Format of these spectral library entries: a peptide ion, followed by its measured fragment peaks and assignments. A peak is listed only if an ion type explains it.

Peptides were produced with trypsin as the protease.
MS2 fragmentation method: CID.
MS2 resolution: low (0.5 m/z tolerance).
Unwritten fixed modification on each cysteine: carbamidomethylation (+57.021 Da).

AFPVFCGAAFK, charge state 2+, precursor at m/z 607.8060
191.1:2 [a2], 219.1:4 [b2], 294.2:4 [y2], 365.3:3 [y3],
400.8:2 [y7^2], 415.3:3 [b4], 436.3:1 [y4], 653.3:15 [y6],
654.2:2 [y6 iso1], 722.5:3 [b6], 800.4:100 [y7], 801.5:6 [y7 iso1],
850.5:6 [b8], 899.4:12 [y8], 900.6:1 [y8 iso1], 921.6:2 [b9],
996.5:38 [y9], 997.5:3 [y9 iso1], 1068.5:2 [b10]
Confidence: 99%

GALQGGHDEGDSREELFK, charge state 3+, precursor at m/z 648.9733
242.3:3 [b3], 294.3:3 [y2], 455.0:72 [y7^2], 563.1:31 [b12^2],
663.1:4 [y11^2], 731.6:10 [y12^2], 736.5:3 [b8], 760.2:17 [y13^2],
770.1:6 [b15^2], 788.7:100 [y14^2], 852.7:17 [y15^2], 900.2:11 [b17^2 or y16-18^2],
908.8:7 [y16^2], 1037.5:15 [b11], 1038.5:7 [b11 iso1], 1209.6:2 [y10]
Confidence: 99%

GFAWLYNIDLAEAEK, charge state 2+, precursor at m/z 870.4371
347.3:4 [y3], 434.3:5 [a4], 462.3:10 [b4], 476.3:12 [y4],
530.3:8 [y5-17], 547.3:27 [y5], 548.3:7 [y5 iso1], 574.3:14 [y10-18^2],
575.3:22 [b5], 576.4:5 [b5 iso1], 660.4:10 [y6], 661.4:6 [y6 iso1],
710.5:5 [a6], 732.7:17 [y12^2], 738.4:22 [b6], 739.4:7 [b6 iso1],
775.4:24 [y7], 776.4:12 [y7 iso1], 888.5:22 [y8], 889.5:7 [y8 iso1],
948.5:14 [b8-17], 949.5:7 [b8-17 iso1], 965.4:15 [b8], 966.4:6 [b8 iso1],
1002.5:64 [y9], 1003.5:23 [y9 iso1], 1165.6:100 [y10], 1166.6:51 [y10 iso1],
1193.7:10 [b10], 1194.6:5 [b10 iso1], 1264.6:13 [b11], 1265.6:5 [b11 iso1],
1278.7:35 [y11], 1279.7:23 [y11 iso1], 1393.6:12 [b12], 1394.8:4 [b12 iso1]
Confidence: 99%

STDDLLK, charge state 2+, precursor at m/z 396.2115
129.1:3 [y1-18], 130.1:4 [y1-17], 147.1:8 [y1], 161.1:9 [a2],
171.0:3 [b2-18], 189.1:17 [b2], 260.2:7 [y2], 304.2:2 [b3],
401.1:5 [b4-18], 488.3:11 [y4], 489.3:2 [y4 iso1], 514.1:4 [b5-18],
532.2:2 [b5], 603.3:100 [y5], 604.3:26 [y5 iso1], 627.3:4 [b6-18],
645.2:5 [b6], 686.4:2 [y6-18], 704.3:7 [y6], 705.4:2 [y6 iso1]
Confidence: 99%

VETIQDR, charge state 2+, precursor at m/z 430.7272
158.1:3 [y1-17], 175.1:11 [y1], 201.1:17 [a2], 211.1:2 [b2-18],
229.1:35 [b2], 272.2:3 [y2-18], 290.2:6 [y2], 418.2:5 [y3],
531.3:15 [y4], 614.3:7 [y5-18], 632.3:100 [y5], 633.3:5 [y5 iso1],
743.4:8 [y6-18], 761.4:5 [y6]
Confidence: 99%